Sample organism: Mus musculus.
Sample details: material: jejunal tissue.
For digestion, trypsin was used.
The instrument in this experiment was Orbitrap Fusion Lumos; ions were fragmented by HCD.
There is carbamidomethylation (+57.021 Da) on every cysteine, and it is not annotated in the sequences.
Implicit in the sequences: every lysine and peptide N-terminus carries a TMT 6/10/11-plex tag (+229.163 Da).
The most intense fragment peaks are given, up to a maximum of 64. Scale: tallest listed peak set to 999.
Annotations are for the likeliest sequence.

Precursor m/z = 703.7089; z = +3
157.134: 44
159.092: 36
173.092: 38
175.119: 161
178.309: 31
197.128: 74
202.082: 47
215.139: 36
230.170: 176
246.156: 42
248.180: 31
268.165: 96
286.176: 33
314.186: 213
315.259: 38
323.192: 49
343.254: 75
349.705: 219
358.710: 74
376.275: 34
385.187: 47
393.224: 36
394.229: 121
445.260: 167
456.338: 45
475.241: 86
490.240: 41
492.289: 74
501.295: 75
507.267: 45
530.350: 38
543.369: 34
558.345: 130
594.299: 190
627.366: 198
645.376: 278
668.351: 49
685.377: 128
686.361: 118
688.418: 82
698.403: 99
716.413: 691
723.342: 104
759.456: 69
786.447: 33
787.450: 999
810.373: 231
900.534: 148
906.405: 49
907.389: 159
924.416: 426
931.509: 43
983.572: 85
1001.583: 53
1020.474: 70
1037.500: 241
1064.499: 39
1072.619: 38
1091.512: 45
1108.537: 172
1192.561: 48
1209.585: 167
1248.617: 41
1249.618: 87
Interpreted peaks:
- 175.119: y1 +R
- 246.156: y2 +A
- 393.224: y3 +F
- 507.267: y4 +N
- 594.299: y5 +S
- 723.342: y6 +E
- 810.373: y7 +S
- 924.416: y8 +N
- 1037.500: y9 +L
- 1108.537: y10 +A
- 1209.585: y11 +T
- 445.260: b2 +SQ
- 558.345: b3 +L
- 645.376: b4 +S
- 716.413: b5 +A
- 787.450: b6 +A
- 900.534: b7 +I
- 1001.583: b8 +T
- 1072.619: b9 +A
- 490.240: y4-NH3
- 906.405: y8-H2O
- 907.389: y8-NH3
- 1020.474: y9-NH3
- 1091.512: y10-NH3
- 1192.561: y11-NH3
- 627.366: b4-H2O
- 698.403: b5-H2O
- 983.572: b8-H2O
- 530.350: a3
- 688.418: a5
- 759.456: a6
- 173.092: int(TA)
- 197.128: int(IT-H2O)
- 202.082: int(NS)
- 215.139: int(IT)
- 268.165: int(AIT-H2O)
- 286.176: int(AIT)
- 230.170: whole tag
Best hit: SQLSAAITALNSESNFAR
Certainty: confident
Chemical formula: C87[13C]4H150N25[15N]O31
Monoisotopic mass: 2108.1065 Da
Precursor error: -0.8 ppm
Matched intensity: 76%
Backbone bonds with an ion: 16 of 17
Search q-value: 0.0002
Source protein: Citrate synthase, mitochondrial (Cs, Q9CZU6)
Precursor neutral mass: 2108.105 Da
Cleavage: one end was not made by the enzyme
Stretches of unproven order: S1-Q2